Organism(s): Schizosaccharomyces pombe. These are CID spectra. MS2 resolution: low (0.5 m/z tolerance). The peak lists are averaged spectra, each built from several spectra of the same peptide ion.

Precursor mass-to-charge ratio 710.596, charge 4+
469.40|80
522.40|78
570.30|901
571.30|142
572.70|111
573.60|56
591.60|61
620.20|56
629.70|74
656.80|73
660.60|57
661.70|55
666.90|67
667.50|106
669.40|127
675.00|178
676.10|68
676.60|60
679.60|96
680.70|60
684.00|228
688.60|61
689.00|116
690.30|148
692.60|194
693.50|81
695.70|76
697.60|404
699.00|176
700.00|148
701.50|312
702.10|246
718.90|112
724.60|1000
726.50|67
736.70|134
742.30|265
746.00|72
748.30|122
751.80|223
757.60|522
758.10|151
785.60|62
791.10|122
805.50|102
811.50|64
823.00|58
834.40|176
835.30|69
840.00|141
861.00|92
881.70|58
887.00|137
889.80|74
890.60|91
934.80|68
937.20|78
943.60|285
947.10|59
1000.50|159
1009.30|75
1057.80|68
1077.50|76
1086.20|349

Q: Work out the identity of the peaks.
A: 570.30 -> y4 | 669.40 -> y5 | 726.50 -> y6 | 861.00 -> y22 3+ | 572.70 -> b10 2+ | 805.50 -> b14 2+ | 887.00 -> b15 2+ | 943.60 -> b16 2+ | 1000.50 -> b17 2+ | 667.50 -> b17 3+ | 1086.20 -> b19 2+ | 724.60 -> b19 3+ | 757.60 -> b20 3+ | 571.30 -> y4 13C

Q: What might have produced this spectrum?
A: C[Carbamidomethyl]VRPDQSSLTNTLHYLNNGVTM[Oxidation]FR
Conf.: 99%
Alternative assignments: none in contention

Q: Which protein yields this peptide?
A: Probable DNA-directed RNA polymerase I subunit RPA2 (rpa2, Q9P7X8), residues 217 to 240.

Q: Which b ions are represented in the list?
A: b10, b14, b15, b16, b17, b19 and b20.